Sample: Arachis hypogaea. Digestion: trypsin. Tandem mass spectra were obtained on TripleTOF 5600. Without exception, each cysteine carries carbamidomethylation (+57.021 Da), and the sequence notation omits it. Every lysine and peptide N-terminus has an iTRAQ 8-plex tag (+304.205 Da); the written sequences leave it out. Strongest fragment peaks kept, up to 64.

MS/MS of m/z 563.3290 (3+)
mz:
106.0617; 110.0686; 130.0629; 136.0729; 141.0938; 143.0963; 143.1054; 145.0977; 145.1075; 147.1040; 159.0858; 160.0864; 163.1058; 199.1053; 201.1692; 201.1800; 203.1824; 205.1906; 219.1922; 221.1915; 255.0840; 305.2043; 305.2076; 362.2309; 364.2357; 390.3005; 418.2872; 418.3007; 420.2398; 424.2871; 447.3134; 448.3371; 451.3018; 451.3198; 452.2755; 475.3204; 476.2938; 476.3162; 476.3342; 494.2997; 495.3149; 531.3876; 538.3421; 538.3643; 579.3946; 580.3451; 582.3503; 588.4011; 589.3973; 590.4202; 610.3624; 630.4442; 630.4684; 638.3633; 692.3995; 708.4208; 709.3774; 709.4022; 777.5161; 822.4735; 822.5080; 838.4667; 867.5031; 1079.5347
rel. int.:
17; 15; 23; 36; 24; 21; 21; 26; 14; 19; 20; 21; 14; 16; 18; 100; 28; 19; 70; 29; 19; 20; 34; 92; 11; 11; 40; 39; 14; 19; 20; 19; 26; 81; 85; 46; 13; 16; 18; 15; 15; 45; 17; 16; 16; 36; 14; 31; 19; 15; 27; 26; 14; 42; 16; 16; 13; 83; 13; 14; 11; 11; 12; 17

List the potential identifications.
FWAISAEQK, probability 0.99

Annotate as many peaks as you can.
m/z 424.2871: a1
m/z 451.3198: y1
m/z 452.2755: b1
m/z 610.3624: a2
m/z 638.3633: b2
m/z 708.4208: y3
m/z 709.4022: b3
m/z 822.4735: b4